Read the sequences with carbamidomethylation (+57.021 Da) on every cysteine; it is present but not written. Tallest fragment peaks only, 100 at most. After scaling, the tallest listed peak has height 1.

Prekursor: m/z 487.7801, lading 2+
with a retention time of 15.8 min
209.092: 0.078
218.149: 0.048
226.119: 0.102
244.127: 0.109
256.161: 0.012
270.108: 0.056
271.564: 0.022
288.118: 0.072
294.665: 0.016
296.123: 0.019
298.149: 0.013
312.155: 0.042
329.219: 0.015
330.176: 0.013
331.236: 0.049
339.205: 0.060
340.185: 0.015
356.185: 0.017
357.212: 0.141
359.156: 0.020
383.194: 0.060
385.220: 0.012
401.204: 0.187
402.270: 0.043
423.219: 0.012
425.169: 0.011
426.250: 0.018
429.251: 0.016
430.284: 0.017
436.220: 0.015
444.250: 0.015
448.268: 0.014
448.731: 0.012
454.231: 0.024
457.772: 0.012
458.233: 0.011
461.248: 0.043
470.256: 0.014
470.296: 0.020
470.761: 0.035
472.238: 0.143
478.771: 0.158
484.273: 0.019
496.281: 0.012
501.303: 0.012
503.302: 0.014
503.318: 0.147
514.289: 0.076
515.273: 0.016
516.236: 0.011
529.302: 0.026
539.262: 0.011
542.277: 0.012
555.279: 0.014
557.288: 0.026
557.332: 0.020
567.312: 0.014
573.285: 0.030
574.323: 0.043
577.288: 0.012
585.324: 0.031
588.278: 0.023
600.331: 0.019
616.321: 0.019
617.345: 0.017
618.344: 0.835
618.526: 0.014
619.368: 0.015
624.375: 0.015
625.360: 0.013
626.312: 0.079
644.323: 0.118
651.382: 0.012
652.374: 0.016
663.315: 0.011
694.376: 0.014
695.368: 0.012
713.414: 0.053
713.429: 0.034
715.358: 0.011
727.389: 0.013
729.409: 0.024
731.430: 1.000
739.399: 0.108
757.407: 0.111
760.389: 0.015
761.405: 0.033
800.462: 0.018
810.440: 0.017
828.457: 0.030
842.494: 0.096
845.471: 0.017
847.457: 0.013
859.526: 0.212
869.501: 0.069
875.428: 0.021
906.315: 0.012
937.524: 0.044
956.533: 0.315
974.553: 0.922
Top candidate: DKIDTAIAK, probability 0.99
Mods: none; Chemical formula: C42H75N11O15; Explained intensity: 74%; Bond coverage: 7 of 8; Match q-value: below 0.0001; Measured neutral mass: 973.546 Da; Residues whose order the peaks leave open: A8-K9
Identified fragments:
| m/z | ion |
|---|---|
| 731.430 | y7+ |
| 974.553 | precursor+ |
| 618.344 | y6+ |
| 859.526 | y8+ |
| 401.204 | int(IDTA) |
| 478.771 | precursor-H2O++ |
| 503.318 | y5+ |
| 472.238 | b4+ |
| 357.212 | b3+ |
| 644.323 | b6+ |
| 757.407 | b7+ |
| 244.127 | b2+ |
| 739.399 | b7-H2O+ |
| 226.119 | b2-H2O+ |
| 842.494 | y8-NH3+ |
| 626.312 | b6-H2O+ |
| 288.118 | int(DTA) |
| 339.205 | b3-H2O+ |
| 270.108 | int(DTA-H2O) |
| 713.414 | y7-H2O+ |
| 331.236 | y3+ |
| 218.149 | y2+ |
| 402.270 | y4+ |
| 573.285 | b5+ |
| 729.409 | a7+ |
| 454.231 | b4-H2O+ |
| 600.331 | y6-H2O+ |
| 810.440 | b8-H2O+ |
| 329.219 | a3+ |
| 340.185 | b3-NH3+ |
| 555.279 | b5-H2O+ |

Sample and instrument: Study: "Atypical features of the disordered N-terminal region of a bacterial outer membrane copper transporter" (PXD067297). The sample was prepared from Caulobacter vibrioides NA1000. Proteins were cut into peptides with trypsin. The measurements were made on timsTOF Pro.